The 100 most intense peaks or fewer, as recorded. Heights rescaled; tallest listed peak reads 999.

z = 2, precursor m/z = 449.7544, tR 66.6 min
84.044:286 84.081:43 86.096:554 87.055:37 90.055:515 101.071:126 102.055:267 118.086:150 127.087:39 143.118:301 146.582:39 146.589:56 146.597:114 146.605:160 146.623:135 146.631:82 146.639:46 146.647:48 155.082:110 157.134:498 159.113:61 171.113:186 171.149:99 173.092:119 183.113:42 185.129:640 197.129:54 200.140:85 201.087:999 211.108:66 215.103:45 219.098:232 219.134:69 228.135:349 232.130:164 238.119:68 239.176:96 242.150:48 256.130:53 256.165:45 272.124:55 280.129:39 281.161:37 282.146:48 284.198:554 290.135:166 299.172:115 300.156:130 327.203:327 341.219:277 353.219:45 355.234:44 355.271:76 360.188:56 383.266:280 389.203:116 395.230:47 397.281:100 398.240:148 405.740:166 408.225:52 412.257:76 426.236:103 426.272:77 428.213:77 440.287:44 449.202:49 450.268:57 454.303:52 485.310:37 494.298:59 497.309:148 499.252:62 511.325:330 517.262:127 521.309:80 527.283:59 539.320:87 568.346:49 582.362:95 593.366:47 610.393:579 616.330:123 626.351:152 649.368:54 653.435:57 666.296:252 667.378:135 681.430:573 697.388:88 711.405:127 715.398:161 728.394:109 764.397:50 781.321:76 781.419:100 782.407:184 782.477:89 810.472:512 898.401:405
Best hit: GLGPTLQNV
Conf.: 99%
Elemental formula: C39H67N11O13 | Calculated monoisotopic mass: 897.4920 Da | Precursor mass error: +2.5 ppm | Explained intensity: 23% | Bond coverage: 6 of 8 | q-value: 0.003 | Taxon: Homo sapiens | Observed mass: 897.494 Da | Stretches of unproven order: G1-L2, P4-T5
Annotation:
| m/z | ion |
|---|---|
| 118.086 | y1 |
| 232.130 | y2 |
| 360.188 | y3 |
| 728.394 | y7 |
| 171.113 | b2 |
| 228.135 | b3 |
| 426.236 | b5 |
| 539.320 | b6 |
| 667.378 | b7 |
| 781.419 | b8 |
| 215.103 | y2-17 |
| 408.225 | b5-18 |
| 521.309 | b6-18 |
| 649.368 | b7-18 |
| 764.397 | b8-17 |
| 143.118 | a2 |
| 200.140 | a3 |
| 398.240 | a5 |
| 511.325 | a6 |
| 84.044 | Q-17 immonium |
| 86.096 | L/I immonium |
| 87.055 | N immonium |
| 101.071 | Q immonium |

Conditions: Sample: Homo sapiens. Recorded for this sample: run type: fraction series; strain: SK-N-MC expressing HLA-A*02:01; material: cells; health: Ewing sarcoma; treatment: untreated; extract: HLA class I peptides (bb7.2 immunoprecipitation); fraction: 8. Sample preparation did not include digestion with a protease. Recorded on Orbitrap Fusion.